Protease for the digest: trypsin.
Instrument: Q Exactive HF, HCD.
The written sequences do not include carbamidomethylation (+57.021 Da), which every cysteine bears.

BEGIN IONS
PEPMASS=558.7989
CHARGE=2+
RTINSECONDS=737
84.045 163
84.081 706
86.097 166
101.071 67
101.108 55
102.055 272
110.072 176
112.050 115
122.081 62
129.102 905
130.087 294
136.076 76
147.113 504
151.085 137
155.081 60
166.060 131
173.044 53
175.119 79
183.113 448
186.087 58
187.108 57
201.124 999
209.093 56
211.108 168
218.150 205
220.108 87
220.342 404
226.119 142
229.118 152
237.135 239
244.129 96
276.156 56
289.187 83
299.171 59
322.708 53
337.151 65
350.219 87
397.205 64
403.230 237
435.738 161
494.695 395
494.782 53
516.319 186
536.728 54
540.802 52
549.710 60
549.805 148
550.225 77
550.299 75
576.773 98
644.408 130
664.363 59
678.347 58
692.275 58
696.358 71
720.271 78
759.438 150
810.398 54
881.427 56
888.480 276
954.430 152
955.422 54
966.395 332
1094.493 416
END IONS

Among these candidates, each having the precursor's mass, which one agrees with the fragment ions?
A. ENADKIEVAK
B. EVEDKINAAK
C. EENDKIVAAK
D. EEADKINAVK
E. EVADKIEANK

EVEDKINAAK, listed as B. Matched b and y ion counts: 2 for A, 10 for B, 3 for C, 1 for D and 3 for E.

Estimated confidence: very strong, 99%
Matched peaks:
84.05,Imm-E-H2O
84.08,Imm-K-NH3
86.10,Imm-L/I
101.11,Imm-K
102.06,a(1)
129.10,y(1)-H2O
130.09,y(1)-NH3
147.11,y(1)
201.12,a(2)
211.11,b(2)-H2O
218.15,y(2)
229.12,b(2)
289.19,y(3)
299.17,internal-INA
322.71,y(6) 2+
403.23,y(4)
435.74,y(8)-H2O 2+
516.32,y(5)
644.41,y(6)
696.36,b(6)-H2O
759.44,y(7)
810.40,b(7)-H2O
888.48,y(8)